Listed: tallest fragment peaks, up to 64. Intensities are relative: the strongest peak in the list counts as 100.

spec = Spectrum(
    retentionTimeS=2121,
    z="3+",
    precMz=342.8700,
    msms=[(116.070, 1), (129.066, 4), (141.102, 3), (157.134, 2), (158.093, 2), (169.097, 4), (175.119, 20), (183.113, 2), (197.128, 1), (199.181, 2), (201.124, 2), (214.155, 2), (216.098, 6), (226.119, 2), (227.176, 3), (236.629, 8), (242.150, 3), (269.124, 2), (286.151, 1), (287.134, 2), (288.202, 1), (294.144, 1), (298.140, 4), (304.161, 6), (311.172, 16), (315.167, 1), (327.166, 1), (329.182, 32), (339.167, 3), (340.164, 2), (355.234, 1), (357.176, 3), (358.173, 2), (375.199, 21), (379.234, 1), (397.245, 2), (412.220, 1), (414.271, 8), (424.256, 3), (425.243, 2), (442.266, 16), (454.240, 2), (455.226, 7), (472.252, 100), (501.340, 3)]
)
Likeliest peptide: LSQLLPAER - 99%
Error: +1.2 ppm; Share of listed intensity explained: 90%; Backbone bonds with an ion: 7 of 8; Organism: Homo sapiens; Observed mass: 1025.588 Da
Ion assignments: 141.102 int. PA-CO, 158.093 y1-NH3, 169.097 int. PA, 175.119 y1, 183.113 b2-H2O, 199.181 int. LL-CO, 201.124 b2, 214.155 int. QL-CO, 216.098 int. SQ, 227.176 int. LL, 236.629 y4++, 242.150 int. QL, 286.151 y2-H2O, 287.134 y2-NH3, 298.140 int. PAE, 304.161 y2, 311.172 b3-H2O, 329.182 b3, 355.234 int. QLL, 358.173 y3-NH3, 375.199 y3, 414.271 a4, 424.256 b4-H2O, 425.243 b4-NH3, 442.266 b4, 454.240 y4-H2O, 455.226 y4-NH3, 472.252 y4

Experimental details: The biological material was derived from Homo sapiens. Proteolysis: trypsin. Fragmentation by HCD.